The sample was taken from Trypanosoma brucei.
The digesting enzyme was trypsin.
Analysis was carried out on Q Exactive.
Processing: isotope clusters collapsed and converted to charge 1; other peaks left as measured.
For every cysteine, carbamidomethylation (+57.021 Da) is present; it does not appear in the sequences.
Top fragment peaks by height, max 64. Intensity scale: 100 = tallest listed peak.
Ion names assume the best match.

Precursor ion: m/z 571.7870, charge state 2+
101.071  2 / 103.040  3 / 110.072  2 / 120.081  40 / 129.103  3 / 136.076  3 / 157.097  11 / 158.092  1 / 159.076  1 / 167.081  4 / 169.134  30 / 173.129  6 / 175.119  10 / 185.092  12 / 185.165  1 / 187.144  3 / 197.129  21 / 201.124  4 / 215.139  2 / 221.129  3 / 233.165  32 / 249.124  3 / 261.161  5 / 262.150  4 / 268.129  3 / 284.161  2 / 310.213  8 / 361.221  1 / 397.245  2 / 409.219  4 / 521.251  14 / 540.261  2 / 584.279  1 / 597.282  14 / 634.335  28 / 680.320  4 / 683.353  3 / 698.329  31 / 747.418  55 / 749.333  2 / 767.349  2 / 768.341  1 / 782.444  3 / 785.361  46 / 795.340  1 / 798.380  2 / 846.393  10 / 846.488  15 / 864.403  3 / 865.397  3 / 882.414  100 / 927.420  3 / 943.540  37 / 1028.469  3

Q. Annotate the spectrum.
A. [(175.12, "y1"), (262.15, "y2"), (409.22, "y3"), (540.26, "y4"), (597.28, "y5"), (698.33, "y6"), (785.36, "y7"), (882.41, "y8"), (261.16, "b2"), (158.09, "y1-NH3"), (680.32, "y6-H2O"), (767.35, "y7-H2O"), (768.34, "y7-NH3"), (864.40, "y8-H2O"), (233.17, "a2"), (157.10, "int PS-CO"), (159.08, "int TG"), (167.08, "int PS-H2O"), (185.09, "int PS"), (120.08, "F immonium")]

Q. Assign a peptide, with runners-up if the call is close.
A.
1. FLPSTGMFSR: 0.99

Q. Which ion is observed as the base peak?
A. The peak at m/z 882.414 comes from y8, that is, the last 8 residues (PSTGMFSR), charge 1+.

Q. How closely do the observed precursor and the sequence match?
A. Expected m/z 571.7868; deviation +0.4 ppm.

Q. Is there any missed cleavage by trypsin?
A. Count: 0.

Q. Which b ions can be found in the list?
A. b2.